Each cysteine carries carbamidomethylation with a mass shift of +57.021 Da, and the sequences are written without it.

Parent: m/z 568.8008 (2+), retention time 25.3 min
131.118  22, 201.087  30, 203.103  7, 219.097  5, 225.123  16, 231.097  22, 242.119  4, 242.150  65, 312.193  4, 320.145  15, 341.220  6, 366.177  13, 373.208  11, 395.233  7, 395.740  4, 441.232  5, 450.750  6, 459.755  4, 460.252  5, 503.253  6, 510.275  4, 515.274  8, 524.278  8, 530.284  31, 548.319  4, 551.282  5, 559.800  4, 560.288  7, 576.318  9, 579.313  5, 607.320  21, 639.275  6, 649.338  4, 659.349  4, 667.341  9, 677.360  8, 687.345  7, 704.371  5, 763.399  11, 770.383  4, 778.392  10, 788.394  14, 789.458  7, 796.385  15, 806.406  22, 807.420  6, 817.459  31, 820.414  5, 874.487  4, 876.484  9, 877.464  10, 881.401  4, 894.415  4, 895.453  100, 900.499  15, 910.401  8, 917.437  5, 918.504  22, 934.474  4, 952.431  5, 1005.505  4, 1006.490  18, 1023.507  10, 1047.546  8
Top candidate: LQVEHPITEA
Conf.: 99%
Mods: none; Mass error: -0.3 ppm; Backbone bonds with an ion: 9 of 9; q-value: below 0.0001; Source protein: biotin carboxylase (accA1, A0A0D8FYI1); Peptide ends: one end was not made by the enzyme; Order taken from the database: none
Annotated peaks: 219.097: y2, 320.145: y3, 530.284: y5, 667.341: y6, 796.385: y7, 895.453: y8, 1023.507: y9, 242.150: b2, 341.220: b3, 607.320: b5, 704.371: b6, 817.459: b7, 918.504: b8, 459.755: b8^2, 1047.546: b9, 524.278: b9^2, 201.087: y2-H2O, 1005.505: y9-H2O, 1006.490: y9-NH3, 503.253: y9-H2O^2, 225.123: b2-NH3, 687.345: b6-NH3, 900.499: b8-H2O, 450.750: b8-H2O^2, 515.274: b9-H2O^2, 789.458: a7, 559.800: p-H2O^2, 560.288: p-NH3^2, 203.103: internal TE-CO, 231.097: internal TE, 312.193: internal PIT, 366.177: internal VEH, 441.232: internal PITE

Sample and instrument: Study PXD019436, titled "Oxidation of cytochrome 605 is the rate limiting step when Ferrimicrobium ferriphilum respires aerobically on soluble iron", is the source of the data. The biological material was derived from Ferrimicrobium acidiphilum DSM 19497. Sample conditions: strain: DSM 19497; material: cells. The proteins were cleaved with trypsin. Instrument and fragmentation method: Orbitrap Fusion, HCD.